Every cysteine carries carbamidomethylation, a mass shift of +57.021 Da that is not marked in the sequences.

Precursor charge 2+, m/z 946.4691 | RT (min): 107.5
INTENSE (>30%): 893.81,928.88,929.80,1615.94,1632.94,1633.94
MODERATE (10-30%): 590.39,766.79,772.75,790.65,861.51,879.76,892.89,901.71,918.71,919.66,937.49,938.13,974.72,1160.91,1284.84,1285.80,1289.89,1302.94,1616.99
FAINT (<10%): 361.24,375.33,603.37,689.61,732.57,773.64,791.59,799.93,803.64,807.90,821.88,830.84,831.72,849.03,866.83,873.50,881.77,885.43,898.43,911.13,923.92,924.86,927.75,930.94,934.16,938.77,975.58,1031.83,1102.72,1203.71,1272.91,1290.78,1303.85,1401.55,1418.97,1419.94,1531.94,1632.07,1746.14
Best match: CAELEEELKTVTNN(+0.98)LK (85%); or CAELEEELKTVTN(+0.98)NLK (10%)
The fragments leave the site open.
Molecular formula: C79H134N20O31S; Theoretical neutral mass: 1890.9245 Da; Intensity explained: 60%; Bonds covered: 13 of 15; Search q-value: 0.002; Protein match: Tropomyosin alpha-1 chain (TPM1, P09493); Location: 190-205; Organism: Homo sapiens; Observed mass: 1890.924 Da; Order not fixed by the main ion series: A2-E3, T12-N13
Peak identities (first sequence):
  375.33 y3
  590.39 y5
  689.61 y6
  790.65 y7
  918.71 y8
  1031.83 y9
  1160.91 y10
  1289.89 y11
  1418.97 y12
  1531.94 y13
  766.79 y13^2
  866.83 y15^2
  361.24 b3
  603.37 b5
  732.57 b6
  861.51 b7
  974.72 b8
  1102.72 b9
  1203.71 b10
  1302.94 b11
  1632.94 b14
  1746.14 b15
  901.71 y8-17
  1272.91 y11-17
  1284.84 b11-18
  1615.94 b14-17
  937.49 precursor-18^2
  791.59 y7+i
  919.66 y8+i
  975.58 b8+i
  1290.78 y11+i
  1303.85 b11+i
  1419.94 y12+i
  1616.99 b14-17+i
  1633.94 b14+i

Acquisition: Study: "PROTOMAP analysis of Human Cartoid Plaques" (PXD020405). The sample under study is from Homo sapiens. Conditions of this sample: material: carotid atherosclerotic plaque tissue; clinical group: carotid atherosclerosis; method: SDS-PAGE in-gel tryptic digest, label-free LC-MS/MS; fraction: gel band 14. Proteins were cut into peptides with trypsin. Fragmented using CID. Fragment masses are of low resolution, good to about 0.5 m/z.